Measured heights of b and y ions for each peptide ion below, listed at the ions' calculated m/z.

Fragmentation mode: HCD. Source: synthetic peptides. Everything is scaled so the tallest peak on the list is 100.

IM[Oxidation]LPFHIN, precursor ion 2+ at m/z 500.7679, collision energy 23
740.409 100 "y6"
261.127 71 "b2"
627.325 54 "y5"
374.211 18 "b3"
887.444 16 "y7"
378.199 15 "b6^2"
444.226 13 "y7^2"
755.391 12 "b6"
434.741 11 "b7^2"
383.204 6 "y3"
246.145 4 "y2"

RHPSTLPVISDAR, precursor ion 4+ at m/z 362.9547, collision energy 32
246.156 100 "y2"
692.384 51 "b6"
448.215 44 "y4"
561.299 44 "y5"
579.300 35 "b5"
281.153 27 "y5^2"
175.119 26 "y1"
346.696 17 "b6^2"
290.154 16 "b5^2"
294.167 11 "b2"
361.183 10 "y3"
395.222 8 "b7^2"
239.630 6 "b4^2"
478.252 2 "b4"

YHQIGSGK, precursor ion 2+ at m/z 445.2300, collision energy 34
363.698 100 "y7^2"
301.130 87 "b2"
147.113 32 "y1"
461.272 32 "y5"
348.188 30 "y4"
204.134 26 "y2"
589.330 24 "y6"
429.188 21 "b3"
726.389 18 "y7"
291.166 10 "y3"

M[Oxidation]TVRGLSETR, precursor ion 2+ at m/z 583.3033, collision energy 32
276.167 100 "y2"
890.440 36 "b8"
175.119 18 "y1"
662.347 15 "y6"
561.281 9 "b5"
991.488 5 "b9"
459.262 4 "y8^2"
492.241 4 "y4"
249.090 3 "b2"
509.786 3 "y9^2"
605.325 2 "y5"
405.209 1 "y3"
504.260 1 "b4"
674.365 1 "b6"
761.397 1 "b7"

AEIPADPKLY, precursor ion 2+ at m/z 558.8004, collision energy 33
201.087 100 "b2"
803.430 83 "y7"
520.313 76 "y4"
402.219 70 "y7^2"
182.081 12 "y1"
706.377 9 "y6"
635.340 8 "y5"
314.171 7 "b3"
423.260 6 "y3"
916.514 6 "y8"
295.165 5 "y2"
458.761 5 "y8^2"